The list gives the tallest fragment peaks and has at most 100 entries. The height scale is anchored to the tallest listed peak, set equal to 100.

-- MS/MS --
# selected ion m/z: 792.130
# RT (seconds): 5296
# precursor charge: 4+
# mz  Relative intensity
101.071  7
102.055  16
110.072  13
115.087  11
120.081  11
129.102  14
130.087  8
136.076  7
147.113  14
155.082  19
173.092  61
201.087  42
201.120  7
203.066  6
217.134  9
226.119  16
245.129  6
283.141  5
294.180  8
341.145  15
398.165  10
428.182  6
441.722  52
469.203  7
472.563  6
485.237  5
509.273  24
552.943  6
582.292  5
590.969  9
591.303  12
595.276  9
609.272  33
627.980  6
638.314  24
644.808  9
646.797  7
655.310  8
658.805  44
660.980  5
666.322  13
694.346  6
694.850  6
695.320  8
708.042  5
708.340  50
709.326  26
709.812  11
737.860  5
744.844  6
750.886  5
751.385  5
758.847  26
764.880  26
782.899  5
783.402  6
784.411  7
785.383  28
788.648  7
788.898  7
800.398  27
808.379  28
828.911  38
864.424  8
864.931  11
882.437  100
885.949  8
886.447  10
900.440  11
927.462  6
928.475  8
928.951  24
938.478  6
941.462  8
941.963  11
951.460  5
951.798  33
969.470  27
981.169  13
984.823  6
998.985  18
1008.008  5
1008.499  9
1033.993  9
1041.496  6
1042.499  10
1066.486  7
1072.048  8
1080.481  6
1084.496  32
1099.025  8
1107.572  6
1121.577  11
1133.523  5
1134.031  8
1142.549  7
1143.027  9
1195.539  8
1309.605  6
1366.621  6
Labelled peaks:
101.071 → immonium Q
102.055 → immonium E
110.072 → immonium H
120.081 → immonium F
129.102 → y1-H2O
130.087 → y1-NH3
136.076 → immonium Y
147.113 → y1
155.082 → internal GP
173.092 → a2
201.087 → b2
203.066 → internal DS
217.134 → internal PF-CO
226.119 → internal PQ
245.129 → internal PF
283.141 → internal GPQ
294.180 → y2
341.145 → internal PQD
398.165 → internal GPQD
441.722 → y8++
485.237 → y9++
509.273 → y5
638.314 → y6
646.797 → y12-NH3++
655.310 → y12++
758.847 → b13++
785.383 → y7
808.379 → b14++
864.424 → y8-H2O
882.437 → y8
900.440 → b16++
928.951 → b17++
951.460 → y9-H2O
969.470 → y9
1008.008 → y19-H2O++
1008.499 → y19-NH3++
1066.486 → y10-H2O
1084.496 → y10
1099.025 → b20++
1133.523 → b21-H2O++
1134.031 → b21-NH3++
1195.539 → y11-NH3
1309.605 → y12
1366.621 → y13
Leading candidate: AEPDESNARYFHVVIAGPQDSPFEGGTFK - 0.99
Mods: none
Calculated monoisotopic mass: 3164.4839 Da
Backbone bonds with an ion: 13 of 28
Residues the ladder does not order: A1-E2, P3-V13, I15-A16, P18-Q19, G25-T27

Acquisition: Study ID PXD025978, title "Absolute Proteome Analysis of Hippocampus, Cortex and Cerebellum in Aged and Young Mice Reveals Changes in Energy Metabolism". The sample material stems from Mus musculus. Recorded for this sample: strain: C57BL/10J; extract: SDS lysate, MED FASP LysC and trypsin digest. Proteolysis: trypsin. MS2 spectra: HCD, acquired on Q Exactive HF.